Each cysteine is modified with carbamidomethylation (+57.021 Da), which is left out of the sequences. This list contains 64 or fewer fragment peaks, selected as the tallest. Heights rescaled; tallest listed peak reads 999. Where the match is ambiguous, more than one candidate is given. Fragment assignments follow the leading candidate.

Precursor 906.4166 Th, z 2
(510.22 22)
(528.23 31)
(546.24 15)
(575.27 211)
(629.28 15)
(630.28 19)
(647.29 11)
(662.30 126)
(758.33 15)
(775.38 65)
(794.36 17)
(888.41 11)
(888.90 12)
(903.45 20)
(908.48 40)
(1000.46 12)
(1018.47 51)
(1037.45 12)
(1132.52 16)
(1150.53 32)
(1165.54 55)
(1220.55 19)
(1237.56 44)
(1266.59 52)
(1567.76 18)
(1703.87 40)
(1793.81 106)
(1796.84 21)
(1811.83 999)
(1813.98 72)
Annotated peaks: 1811.83 -> precursor, 575.27 -> y5, 662.30 -> y6, 775.38 -> y7, 1165.54 -> y10, 1266.59 -> y11, 1018.47 -> y9, 1237.56 -> b10, 1150.53 -> b9, 528.23 -> b4-H2O, 510.22 -> b8-H2O²⁺, 903.45 -> y8, 1567.76 -> y13, 794.36 -> b6, 1132.52 -> b9-H2O, 629.28 -> b5-H2O, 546.24 -> b4, 1037.45 -> b8, 1000.46 -> y9-H2O, 647.29 -> b5
Candidates, best first:
1) EDSK[hydroxyisobutyryl]TFDQLSPDESK (90%)
Elemental formula: C76H118N18O33; Calculated mass: 1810.8109 Da; Matched intensity: 84%; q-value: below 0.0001; From protein: Reticulocalbin-1 (Rcn1, Q05186); Organism: Mus musculus; Stretches of unproven order: E1-D2, S3-K4, P11-K15

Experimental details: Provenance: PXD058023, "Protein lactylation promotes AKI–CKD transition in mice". Organism: Mus musculus. Experimental condition: material: kidney. Enzyme: trypsin. The experiment used timsTOF Pro as its mass spectrometer. The peak lists were processed by MaxQuant, which moves fragments of known charge to their 1+ m/z.